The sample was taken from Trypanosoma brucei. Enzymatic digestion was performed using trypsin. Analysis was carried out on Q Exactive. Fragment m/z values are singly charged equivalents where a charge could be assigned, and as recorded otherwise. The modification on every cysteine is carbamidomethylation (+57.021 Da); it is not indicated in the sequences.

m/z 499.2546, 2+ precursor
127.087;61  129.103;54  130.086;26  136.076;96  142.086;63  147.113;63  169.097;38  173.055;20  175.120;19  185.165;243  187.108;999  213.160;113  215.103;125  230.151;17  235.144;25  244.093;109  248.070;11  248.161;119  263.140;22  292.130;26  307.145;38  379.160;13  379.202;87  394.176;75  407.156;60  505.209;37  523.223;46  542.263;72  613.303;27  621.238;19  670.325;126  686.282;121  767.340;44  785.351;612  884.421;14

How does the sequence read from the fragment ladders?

In neutral form, the 2+ precursor at m/z 499.2546 has a mass of 996.495 Da.

The y ions, taken from the C-terminus, build up from water plus a proton (19.018):
y1 147.113: +128.095 = K
y2 307.145: +160.032 = C(+57.02)
y3 394.176: +87.031 = S
y4 523.223: +129.047 = E
y5 686.282: +163.059 = Y
y6 785.351: +99.069 = V
y7 884.421: +99.070 = V
Mass difference, last y ion to MH+: 113.08 = L/I

With a calculated mass of 996.495 Da, LVVYESCK is the matched peptide. Caveat: nothing in these steps tells L from I.

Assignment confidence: 99%
Interpreted peaks:
mz,ion
147.11,y1
307.15,y2
394.18,y3
523.22,y4
686.28,y5
785.35,y6
884.42,y7
213.16,b2
129.10,y1-H2O
130.09,y1-NH3
505.21,y4-H2O
767.34,y6-H2O
185.17,a2
235.14,internal VY-CO
248.07,internal SC
263.14,internal VY
136.08,imm Y